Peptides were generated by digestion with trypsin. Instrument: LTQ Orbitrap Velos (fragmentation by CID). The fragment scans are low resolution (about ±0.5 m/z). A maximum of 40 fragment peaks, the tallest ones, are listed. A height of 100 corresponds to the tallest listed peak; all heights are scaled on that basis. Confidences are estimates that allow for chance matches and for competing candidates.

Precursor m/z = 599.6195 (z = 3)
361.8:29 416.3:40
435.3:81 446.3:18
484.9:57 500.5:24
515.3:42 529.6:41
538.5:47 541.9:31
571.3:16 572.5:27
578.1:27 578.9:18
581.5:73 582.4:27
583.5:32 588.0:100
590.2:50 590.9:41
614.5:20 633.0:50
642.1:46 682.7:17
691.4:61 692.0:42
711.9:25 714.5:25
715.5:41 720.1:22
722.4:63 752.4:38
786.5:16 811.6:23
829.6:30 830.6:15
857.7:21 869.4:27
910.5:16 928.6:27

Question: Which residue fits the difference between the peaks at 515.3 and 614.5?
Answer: With a residue mass of 99.1, valine (V) matches the gap of 99.2.

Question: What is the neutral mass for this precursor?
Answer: Evaluating 3 × (m/z − 1.00728) gives 1795.837 Da.

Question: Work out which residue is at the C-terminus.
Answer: K = lysine.

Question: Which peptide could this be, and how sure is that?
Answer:
1. DHSEPGVM(ox)VNTVVGPDK	99%

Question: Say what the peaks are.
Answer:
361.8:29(b7 2+) 416.3:40(y4)
435.3:81(b8 2+) 446.3:18(?)
484.9:57(b9 2+) 500.5:24(?)
515.3:42(y5) 529.6:41(?)
538.5:47(y10 2+) 541.9:31(b10 2+)
571.3:16(?) 572.5:27(?)
578.1:27(?) 578.9:18(?)
581.5:73(?) 582.4:27(?)
583.5:32(?) 588.0:100(y11 2+)
590.2:50(?) 590.9:41(?)
614.5:20(y6) 633.0:50(?)
642.1:46(b12 2+) 682.7:17(?)
691.4:61(b13 2+) 692.0:42(?)
711.9:25(?) 714.5:25(?)
715.5:41(y7) 720.1:22(b14 2+)
722.4:63(b7) 752.4:38(?)
786.5:16(?) 811.6:23(?)
829.6:30(y8) 830.6:15(y8 isotope)
857.7:21(?) 869.4:27(b8)
910.5:16(?) 928.6:27(y9)

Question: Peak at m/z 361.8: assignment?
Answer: The signal at m/z 361.8 corresponds to b7 2+, namely the first 7 residues (DHSEPGV), charge 2+.

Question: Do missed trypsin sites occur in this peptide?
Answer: None were missed.

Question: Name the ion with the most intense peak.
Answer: m/z 588.0, ion y11 2+, the last 11 residues (VMVNTVVGPDK), charge 2+.